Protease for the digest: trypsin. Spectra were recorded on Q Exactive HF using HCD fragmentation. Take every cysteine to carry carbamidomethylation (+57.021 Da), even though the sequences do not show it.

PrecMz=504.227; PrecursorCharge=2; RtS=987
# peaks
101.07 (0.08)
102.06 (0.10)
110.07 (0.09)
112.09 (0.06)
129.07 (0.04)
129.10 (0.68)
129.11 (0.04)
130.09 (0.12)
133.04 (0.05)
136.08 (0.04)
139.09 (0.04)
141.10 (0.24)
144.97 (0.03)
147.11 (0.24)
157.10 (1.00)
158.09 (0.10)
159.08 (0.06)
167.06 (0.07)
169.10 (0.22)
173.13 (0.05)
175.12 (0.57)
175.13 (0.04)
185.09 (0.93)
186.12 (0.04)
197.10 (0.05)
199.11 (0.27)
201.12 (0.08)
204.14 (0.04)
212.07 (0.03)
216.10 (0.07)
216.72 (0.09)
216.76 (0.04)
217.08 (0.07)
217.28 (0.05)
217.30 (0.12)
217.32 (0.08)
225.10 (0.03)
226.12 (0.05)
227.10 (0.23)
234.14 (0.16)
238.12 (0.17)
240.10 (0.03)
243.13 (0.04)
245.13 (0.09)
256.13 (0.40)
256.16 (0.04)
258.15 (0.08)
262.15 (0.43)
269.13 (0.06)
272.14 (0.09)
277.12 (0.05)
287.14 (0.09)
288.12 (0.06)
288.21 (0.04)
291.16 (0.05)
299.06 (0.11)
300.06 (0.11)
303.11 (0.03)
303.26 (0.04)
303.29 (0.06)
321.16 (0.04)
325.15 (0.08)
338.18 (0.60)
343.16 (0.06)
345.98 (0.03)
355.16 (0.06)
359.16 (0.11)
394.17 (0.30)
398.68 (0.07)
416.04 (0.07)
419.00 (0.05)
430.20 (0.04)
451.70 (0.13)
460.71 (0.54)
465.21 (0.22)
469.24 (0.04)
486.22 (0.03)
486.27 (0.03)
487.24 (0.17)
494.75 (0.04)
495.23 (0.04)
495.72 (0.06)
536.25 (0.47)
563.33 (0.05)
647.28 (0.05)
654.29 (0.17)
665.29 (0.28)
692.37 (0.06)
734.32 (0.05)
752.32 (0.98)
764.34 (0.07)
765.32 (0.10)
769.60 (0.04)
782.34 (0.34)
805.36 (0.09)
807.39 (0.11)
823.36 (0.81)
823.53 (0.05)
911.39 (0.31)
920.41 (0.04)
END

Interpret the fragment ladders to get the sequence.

The 2+ precursor at m/z 504.227 corresponds to a neutral mass of 1006.439 Da.

With water plus a proton (19.018) as the starting point, the y ladder from the C-terminus reads:
y1 147.11: +128.09 = K
y2 234.14: +87.03 = S
y3 394.17: +160.03 = C(+57.02)
y4 465.21: +71.04 = A
y5 536.25: +71.04 = A
y6 665.29: +129.04 = E
y7 752.32: +87.03 = S
y8 823.36: +71.04 = A
y9 920.41: +97.05 = P
Interval from the last y ion to the full peptide (MH+): 87.04 = S

Stepping through the b ions from the N-terminus, beginning from a proton (1.007):
b2 185.09: +184.08 = a gap, perhaps P + S
b3 256.13: +71.04 = A
b4 343.16: +87.03 = S

It matches SPASEAACSK, which is 1006.439 Da by calculation.

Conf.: 0.99
Fragment ions:
102.06: Imm-E
129.10: y1-H2O
130.09: y1-NH3
133.04: Imm-C(cam)
141.10: PA-CO internal
147.11: y1
157.10: a2
159.08: AS internal
169.10: PA internal
185.09: b2
217.08: SE internal
234.14: y2
238.12: b3-H2O
256.13: b3
288.12: ASE internal
303.11: AAC internal
325.15: b4-H2O
343.16: b4
359.16: ASEA internal
394.17: y3
451.70: y9-H2O^2+
460.71: y9^2+
465.21: y4
536.25: y5
647.28: y6-H2O
665.29: y6
734.32: y7-H2O
752.32: y7
805.36: y8-H2O
823.36: y8
920.41: y9
Probable second peptide in the scan: PEQSNDYR, 2+, precursor 504.72. Ions: y1 175.12, b2 227.10, y2 338.18, b3 355.16, y5 654.29, y6 782.34, y7 911.39